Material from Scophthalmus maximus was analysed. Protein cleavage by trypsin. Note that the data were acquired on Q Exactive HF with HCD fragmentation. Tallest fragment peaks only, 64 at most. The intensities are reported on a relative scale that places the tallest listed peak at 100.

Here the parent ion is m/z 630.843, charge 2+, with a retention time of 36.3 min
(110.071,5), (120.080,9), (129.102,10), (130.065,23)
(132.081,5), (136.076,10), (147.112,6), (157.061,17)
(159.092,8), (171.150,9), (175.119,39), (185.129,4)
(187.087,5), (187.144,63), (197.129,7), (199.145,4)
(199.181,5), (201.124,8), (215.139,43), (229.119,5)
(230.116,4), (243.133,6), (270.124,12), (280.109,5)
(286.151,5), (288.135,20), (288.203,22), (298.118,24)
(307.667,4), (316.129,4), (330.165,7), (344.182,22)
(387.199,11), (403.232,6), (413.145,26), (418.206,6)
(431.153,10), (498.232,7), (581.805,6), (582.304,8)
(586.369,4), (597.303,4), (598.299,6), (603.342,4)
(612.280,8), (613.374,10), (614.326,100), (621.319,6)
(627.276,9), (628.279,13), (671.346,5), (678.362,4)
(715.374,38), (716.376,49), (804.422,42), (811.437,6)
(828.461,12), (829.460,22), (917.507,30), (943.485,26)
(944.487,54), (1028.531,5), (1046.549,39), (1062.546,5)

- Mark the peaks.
  y1 175.119
y2 288.203
y3 403.232
y5 603.342
y7 804.422
y8 917.507
y9 1046.549
b2 215.139
b3 344.182
y9-H2O 1028.531
b2-H2O 197.129
a2 187.144
internal-EIS 330.165

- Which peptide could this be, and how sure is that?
  TLEISNTVDIR
Probability: 0.99
Other contenders: nothing close
Further peaks fit a co-eluting peptide: EWDLTPVQDR [z=2] - b2 316.129, y3 418.206, y5 614.326, y6 715.374, y7 828.461, y8 943.485